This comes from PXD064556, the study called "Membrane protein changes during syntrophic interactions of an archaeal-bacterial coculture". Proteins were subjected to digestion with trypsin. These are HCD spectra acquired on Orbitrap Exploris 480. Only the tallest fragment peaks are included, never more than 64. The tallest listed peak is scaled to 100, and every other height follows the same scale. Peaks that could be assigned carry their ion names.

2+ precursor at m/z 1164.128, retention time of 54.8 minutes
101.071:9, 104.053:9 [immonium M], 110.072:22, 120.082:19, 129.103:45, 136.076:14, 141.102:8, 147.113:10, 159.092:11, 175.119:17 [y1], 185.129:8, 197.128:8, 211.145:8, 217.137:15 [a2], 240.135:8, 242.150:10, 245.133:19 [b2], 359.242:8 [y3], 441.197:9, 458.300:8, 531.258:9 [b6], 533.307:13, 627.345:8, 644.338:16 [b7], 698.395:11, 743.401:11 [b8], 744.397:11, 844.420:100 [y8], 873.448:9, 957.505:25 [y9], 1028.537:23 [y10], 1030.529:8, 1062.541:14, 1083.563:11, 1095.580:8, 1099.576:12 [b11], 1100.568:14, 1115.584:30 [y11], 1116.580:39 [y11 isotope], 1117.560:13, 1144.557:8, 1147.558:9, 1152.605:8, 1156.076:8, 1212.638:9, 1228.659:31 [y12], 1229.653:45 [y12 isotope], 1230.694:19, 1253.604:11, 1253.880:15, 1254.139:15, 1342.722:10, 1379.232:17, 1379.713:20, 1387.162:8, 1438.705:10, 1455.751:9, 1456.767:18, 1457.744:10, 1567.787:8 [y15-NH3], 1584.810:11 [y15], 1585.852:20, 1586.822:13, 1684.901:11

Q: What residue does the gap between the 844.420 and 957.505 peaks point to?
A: gap=113.085; residue=leucine or isoleucine (L/I); residue mass=113.084

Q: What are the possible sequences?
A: MLAASGLVENILSALPASDDIAR
Estimated probability: 0.99

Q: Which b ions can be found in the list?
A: b2, b6, b7, b8 and b11.

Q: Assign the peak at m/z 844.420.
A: m/z 844.420 is assigned as y8, that is, the last 8 residues (PASDDIAR), charge 1+.

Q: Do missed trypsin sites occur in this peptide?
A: No, none.

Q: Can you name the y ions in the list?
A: y1, y3, y8, y9, y10, y11, y12 and y15.